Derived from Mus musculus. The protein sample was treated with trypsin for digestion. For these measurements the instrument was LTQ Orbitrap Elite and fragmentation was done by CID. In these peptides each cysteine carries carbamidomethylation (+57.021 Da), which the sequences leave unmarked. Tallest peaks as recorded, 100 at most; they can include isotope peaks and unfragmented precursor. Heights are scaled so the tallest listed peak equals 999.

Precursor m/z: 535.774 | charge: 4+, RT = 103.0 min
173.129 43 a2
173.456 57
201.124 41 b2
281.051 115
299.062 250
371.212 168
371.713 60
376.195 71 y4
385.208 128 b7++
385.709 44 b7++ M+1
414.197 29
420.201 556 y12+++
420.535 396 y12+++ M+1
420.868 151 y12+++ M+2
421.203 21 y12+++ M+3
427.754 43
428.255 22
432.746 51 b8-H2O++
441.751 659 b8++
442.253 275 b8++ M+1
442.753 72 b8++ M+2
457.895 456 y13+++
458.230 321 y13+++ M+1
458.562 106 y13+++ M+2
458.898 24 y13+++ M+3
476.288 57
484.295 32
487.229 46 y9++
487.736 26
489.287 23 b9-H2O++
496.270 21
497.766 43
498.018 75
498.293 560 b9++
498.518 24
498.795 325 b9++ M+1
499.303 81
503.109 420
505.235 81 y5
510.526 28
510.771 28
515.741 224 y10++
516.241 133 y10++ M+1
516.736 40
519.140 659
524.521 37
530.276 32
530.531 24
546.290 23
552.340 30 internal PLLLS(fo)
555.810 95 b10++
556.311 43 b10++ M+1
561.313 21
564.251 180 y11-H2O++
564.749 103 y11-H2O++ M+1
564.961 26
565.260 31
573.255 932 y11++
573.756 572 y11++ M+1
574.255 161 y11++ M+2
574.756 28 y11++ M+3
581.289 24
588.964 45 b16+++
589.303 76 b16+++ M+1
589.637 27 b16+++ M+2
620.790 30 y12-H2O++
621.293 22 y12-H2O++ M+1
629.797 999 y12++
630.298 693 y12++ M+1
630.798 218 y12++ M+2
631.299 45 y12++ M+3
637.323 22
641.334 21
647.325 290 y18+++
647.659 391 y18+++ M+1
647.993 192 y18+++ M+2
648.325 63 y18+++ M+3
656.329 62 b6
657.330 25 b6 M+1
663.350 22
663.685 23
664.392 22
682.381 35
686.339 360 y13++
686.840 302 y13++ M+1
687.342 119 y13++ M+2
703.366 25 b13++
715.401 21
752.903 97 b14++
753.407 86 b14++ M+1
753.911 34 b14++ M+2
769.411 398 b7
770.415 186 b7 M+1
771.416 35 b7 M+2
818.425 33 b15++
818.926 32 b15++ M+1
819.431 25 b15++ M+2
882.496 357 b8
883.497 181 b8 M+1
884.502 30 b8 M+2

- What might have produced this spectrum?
  - SLDKDPLLLS(fo)GTHVMEGSGR (good)
- SLDKDPLLLSGT(fo)HVMEGSGR (speculative)

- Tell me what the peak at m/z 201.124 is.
  The ion b2 gives the peak at m/z 201.124; it corresponds to the first 2 residues (SL), charge 1+.

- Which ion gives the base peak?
  Ion y12++ is the peak at m/z 629.797: the last 12 residues (LSGTHVMEGSGR), charge 2+.

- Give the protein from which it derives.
  Plasma membrane calcium-transporting ATPase 1 (Atp2b1, G5E829), residues 253 to 272.

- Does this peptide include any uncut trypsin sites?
  1 skipped, after K4.